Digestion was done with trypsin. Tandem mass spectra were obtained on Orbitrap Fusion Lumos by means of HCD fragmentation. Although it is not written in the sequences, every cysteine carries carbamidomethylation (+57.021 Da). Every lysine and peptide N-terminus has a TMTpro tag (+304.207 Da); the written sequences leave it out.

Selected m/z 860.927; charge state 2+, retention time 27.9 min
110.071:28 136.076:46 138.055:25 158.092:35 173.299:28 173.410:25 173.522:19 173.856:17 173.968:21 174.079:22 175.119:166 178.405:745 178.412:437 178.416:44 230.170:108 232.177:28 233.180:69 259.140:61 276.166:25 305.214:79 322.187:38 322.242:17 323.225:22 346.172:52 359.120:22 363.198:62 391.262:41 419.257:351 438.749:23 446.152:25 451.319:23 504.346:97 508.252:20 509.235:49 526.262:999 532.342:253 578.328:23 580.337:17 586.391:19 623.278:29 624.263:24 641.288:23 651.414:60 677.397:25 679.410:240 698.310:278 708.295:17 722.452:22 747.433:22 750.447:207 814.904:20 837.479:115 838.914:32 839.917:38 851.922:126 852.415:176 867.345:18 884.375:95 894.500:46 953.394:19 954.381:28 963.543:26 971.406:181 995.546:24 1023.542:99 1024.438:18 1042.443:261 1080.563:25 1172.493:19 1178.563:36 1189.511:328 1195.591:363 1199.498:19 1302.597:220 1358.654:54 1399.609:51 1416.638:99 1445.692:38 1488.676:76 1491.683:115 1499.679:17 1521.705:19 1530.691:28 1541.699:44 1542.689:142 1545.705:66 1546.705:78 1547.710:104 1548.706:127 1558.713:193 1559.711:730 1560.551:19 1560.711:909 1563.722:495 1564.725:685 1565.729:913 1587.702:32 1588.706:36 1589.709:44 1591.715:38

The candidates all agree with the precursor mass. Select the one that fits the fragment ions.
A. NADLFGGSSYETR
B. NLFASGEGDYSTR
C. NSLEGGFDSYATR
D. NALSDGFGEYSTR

B
Matching the b and y ions to the spectrum gives 6 for A, 22 for B, 6 for C and 10 for D.

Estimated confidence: very strong, 99%
Peaks accounted for: 175.119 y1; 276.166 y2; 363.198 y3; 526.262 y4; 641.288 y5; 698.310 y6; 884.375 y8; 971.406 y9; 1042.443 y10; 1189.511 y11; 1302.597 y12; 419.257 b1; 532.342 b2; 679.410 b3; 750.447 b4; 837.479 b5; 894.500 b6; 1023.542 b7; 1080.563 b8; 1195.591 b9; 1358.654 b10; 1445.692 b11; 158.092 y1-NH3; 259.140 y2-NH3; 346.172 y3-NH3; 508.252 y4-H2O; 509.235 y4-NH3; 623.278 y5-H2O; 624.263 y5-NH3; 867.345 y8-NH3; 953.394 y9-H2O; 954.381 y9-NH3; 1024.438 y10-H2O; 1172.493 y11-NH3; 1178.563 b9-NH3; 391.262 a1; 504.346 a2; 651.414 a3; 722.452 a4; 995.546 a7; 851.922 precursor-H2O++; 852.415 precursor-NH3++; 359.120 internal GEGD; 136.076 imm Y; 305.214 intact tag